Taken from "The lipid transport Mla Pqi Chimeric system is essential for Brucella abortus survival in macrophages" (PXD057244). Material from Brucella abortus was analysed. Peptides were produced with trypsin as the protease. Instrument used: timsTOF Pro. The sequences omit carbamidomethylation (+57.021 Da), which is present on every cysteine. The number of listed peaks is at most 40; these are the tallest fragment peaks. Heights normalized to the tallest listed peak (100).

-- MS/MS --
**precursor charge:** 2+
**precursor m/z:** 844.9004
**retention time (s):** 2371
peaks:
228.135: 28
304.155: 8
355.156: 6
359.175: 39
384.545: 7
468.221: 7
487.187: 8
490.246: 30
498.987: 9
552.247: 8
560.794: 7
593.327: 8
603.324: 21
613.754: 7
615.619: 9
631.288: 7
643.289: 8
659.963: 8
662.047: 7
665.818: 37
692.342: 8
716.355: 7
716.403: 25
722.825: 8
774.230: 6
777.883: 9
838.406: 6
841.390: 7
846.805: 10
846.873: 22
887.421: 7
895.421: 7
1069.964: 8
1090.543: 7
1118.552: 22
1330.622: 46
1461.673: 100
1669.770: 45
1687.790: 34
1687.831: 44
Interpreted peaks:
490.246	y3
603.324	y4
716.403	y5
1118.552	y9
1330.622	y11
665.818	y11^2
1461.673	y12
228.135	b2
359.175	b3
722.825	y12-NH3^2
Putative peptide: VQMPDGSEELIWER (confidence 0.90)
PTMs: none | Formula: C73H113N19O25S | Matched intensity: 51% | Bond coverage: 6 of 13 | Source protein: Uncharacterized protein (BruAb2_0977, Q576S7) | Residues: 53-66 | Taxon: Brucella abortus | Observed mass: 1687.786 Da | Order not fixed by the main ion series: V1-Q2, P4-D5, G6-E9, W12-R14